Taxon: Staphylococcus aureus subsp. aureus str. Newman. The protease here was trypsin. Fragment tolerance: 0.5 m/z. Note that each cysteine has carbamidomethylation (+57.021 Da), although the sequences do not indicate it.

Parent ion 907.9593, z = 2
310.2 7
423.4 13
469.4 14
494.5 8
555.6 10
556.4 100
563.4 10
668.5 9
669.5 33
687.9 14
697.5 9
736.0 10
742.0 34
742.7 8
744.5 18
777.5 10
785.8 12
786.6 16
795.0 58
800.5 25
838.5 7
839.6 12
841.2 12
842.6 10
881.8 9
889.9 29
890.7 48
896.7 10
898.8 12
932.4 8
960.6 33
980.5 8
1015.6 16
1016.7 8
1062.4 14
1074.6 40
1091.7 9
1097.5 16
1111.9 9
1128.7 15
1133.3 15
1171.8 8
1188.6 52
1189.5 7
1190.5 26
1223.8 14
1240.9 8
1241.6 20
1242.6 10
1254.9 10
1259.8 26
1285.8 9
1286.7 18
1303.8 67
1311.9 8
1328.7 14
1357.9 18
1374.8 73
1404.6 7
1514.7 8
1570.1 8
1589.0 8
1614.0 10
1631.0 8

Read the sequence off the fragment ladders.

The precursor ion at m/z 907.9593 carries charge 2+, so its neutral mass is 1813.904 Da.

y series from the C-terminal end, starting value H2O + H+ (19.018):
y? 469.4: +450.4 = a stretch that the mass alone does not identify
y? 556.4: +87.0 = S
y? 669.5: +113.1 = L/I
y? 800.5: +131.0 = M
y? 960.6: +160.1 = C(+57.02)
y? 1074.6: +114.0 = N
y? 1188.6: +114.0 = N
y? 1303.8: +115.2 = D
y? 1374.8: +71.0 = A
y? 1589.0: +214.2 = a gap, perhaps D + V, or L/I + T
Subtracting the last y ion from MH+: 225.9 = a gap, perhaps E + P, or L/I + L/I

b ions, from the N-terminus, starting at a proton (1.007):
b? 1015.6: +1014.6 = a stretch that the mass alone does not identify
b? 1259.8: +244.2 = a gap, perhaps D + E, or F + P, or L/I + M, or M(+15.99) + P
b? 1631.0: +371.2 = a stretch that the mass alone does not identify
Mass difference, last b ion to MH+ minus H2O: 165.9 = a stretch that the mass alone does not identify

Between the cleavages of b 1631.0 and y 469.4, by the precursor mass: 284.5 = a gap, perhaps F + H, or H + M(+15.99), or K/Q + R

Together the steps give <225.9><214.2>ADNNCMLS<284.5><165.9>, with each open stretch written as its mass. L is written for L/I.

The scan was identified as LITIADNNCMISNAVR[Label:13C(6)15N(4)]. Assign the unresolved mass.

The gap of 225.9 is LI, calculated 226.168.
The gap of 214.2 is TI, calculated 214.132.
The gap of 284.5 is NAV, calculated 284.148.
The gap of 165.9 is R[Label:13C(6)15N(4)], calculated 166.109.
Calculated mass 1813.905 Da; observed 1813.904 Da.

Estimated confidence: confident
Peak identities: 556.4: y(5), 1374.8: y(12), 1303.8: y(11), 795.0: y(14)^2, 1188.6: y(10), 1074.6: y(9), 669.5: y(6), 960.6: y(8), 1259.8: b(11), 800.5: y(7), 1241.6: b(11)-H2O, 1286.7: y(11)-NH3, 744.5: y(13)^2, 1015.6: b(9), 687.9: y(12)^2, 469.4: y(4), 1328.7: b(12)-H2O, 423.4: b(4)-H2O, 1242.6: b(11)-H2O+i, 842.6: y(15)-H2O^2, 1285.8: y(11)-H2O, 1631.0: b(15), 494.5: b(5)-H2O, 1016.7: b(9)+i, 1589.0: y(14), 838.5: b(8)-NH3, 310.2: b(3)-H2O, 1189.5: y(10)+i